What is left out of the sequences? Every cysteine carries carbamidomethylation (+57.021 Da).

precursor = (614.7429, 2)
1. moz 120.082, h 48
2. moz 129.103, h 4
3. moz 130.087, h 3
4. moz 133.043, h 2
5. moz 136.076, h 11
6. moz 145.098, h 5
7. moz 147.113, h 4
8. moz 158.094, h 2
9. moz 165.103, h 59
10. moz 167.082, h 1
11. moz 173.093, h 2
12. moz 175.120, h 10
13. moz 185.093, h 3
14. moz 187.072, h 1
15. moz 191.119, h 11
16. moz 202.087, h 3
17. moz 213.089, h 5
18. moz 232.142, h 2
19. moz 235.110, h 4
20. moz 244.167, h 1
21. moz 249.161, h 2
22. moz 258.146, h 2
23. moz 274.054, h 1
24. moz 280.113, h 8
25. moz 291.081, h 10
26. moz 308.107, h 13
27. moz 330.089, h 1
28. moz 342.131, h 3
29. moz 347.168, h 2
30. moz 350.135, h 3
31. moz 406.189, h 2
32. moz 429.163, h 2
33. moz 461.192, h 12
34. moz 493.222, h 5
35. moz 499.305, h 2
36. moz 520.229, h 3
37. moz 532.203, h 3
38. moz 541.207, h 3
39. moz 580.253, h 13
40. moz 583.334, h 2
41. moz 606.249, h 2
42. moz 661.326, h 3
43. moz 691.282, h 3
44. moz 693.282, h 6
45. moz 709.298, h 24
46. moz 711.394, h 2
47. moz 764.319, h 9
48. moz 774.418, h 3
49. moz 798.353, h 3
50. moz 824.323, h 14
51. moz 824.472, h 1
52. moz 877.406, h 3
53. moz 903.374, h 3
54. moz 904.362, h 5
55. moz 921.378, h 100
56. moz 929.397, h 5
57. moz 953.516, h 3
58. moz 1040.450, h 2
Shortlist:
- FCPDESSACR - firm
Chemical formula: C48H73N15O19S2
Monoisotopic mass: 1227.4649 Da
Precursor error: +5.2 ppm
Share of listed intensity explained: 60%
Backbone bonds with an ion: 8 of 9
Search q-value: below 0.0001
Observed mass: 1227.471 Da
Fragment ions:
1. moz 120.082, h 48, ann Imm-F
2. moz 129.103, h 4, ann ?
3. moz 130.087, h 3, ann ?
4. moz 133.043, h 2, ann Imm-C(cam)
5. moz 136.076, h 11, ann ?
6. moz 145.098, h 5, ann ?
7. moz 147.113, h 4, ann ?
8. moz 158.094, h 2, ann y1-NH3
9. moz 165.103, h 59, ann ?
10. moz 167.082, h 1, ann ?
11. moz 173.093, h 2, ann ?
12. moz 175.120, h 10, ann y1
13. moz 185.093, h 3, ann PD-CO internal
14. moz 187.072, h 1, ann ?
15. moz 191.119, h 11, ann ?
16. moz 202.087, h 3, ann ?
17. moz 213.089, h 5, ann PD internal
18. moz 232.142, h 2, ann ?
19. moz 235.110, h 4, ann ?
20. moz 244.167, h 1, ann ?
21. moz 249.161, h 2, ann ?
22. moz 258.146, h 2, ann ?
23. moz 274.054, h 1, ann ?
24. moz 280.113, h 8, ann a2
25. moz 291.081, h 10, ann ?
26. moz 308.107, h 13, ann b2
27. moz 330.089, h 1, ann ?
28. moz 342.131, h 3, ann PDE internal
29. moz 347.168, h 2, ann ?
30. moz 350.135, h 3, ann ?
31. moz 406.189, h 2, ann y3
32. moz 429.163, h 2, ann PDES internal
33. moz 461.192, h 12, ann y8^2+
34. moz 493.222, h 5, ann y4
35. moz 499.305, h 2, ann ?
36. moz 520.229, h 3, ann ?
37. moz 532.203, h 3, ann y9-H2O^2+
38. moz 541.207, h 3, ann y9^2+
39. moz 580.253, h 13, ann y5
40. moz 583.334, h 2, ann ?
41. moz 606.249, h 2, ann ?
42. moz 661.326, h 3, ann ?
43. moz 691.282, h 3, ann y6-H2O
44. moz 693.282, h 6, ann ?
45. moz 709.298, h 24, ann y6
46. moz 711.394, h 2, ann ?
47. moz 764.319, h 9, ann ?
48. moz 774.418, h 3, ann ?
49. moz 798.353, h 3, ann ?
50. moz 824.323, h 14, ann y7
51. moz 824.472, h 1, ann ?
52. moz 877.406, h 3, ann ?
53. moz 903.374, h 3, ann y8-H2O
54. moz 904.362, h 5, ann ?
55. moz 921.378, h 100, ann y8
56. moz 929.397, h 5, ann ?
57. moz 953.516, h 3, ann ?
58. moz 1040.450, h 2, ann ?

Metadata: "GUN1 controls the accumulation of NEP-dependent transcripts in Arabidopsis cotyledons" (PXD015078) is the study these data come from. Sample source (organism): Arabidopsis thaliana. The peptides result from digestion with trypsin. Spectrometer: Q Exactive.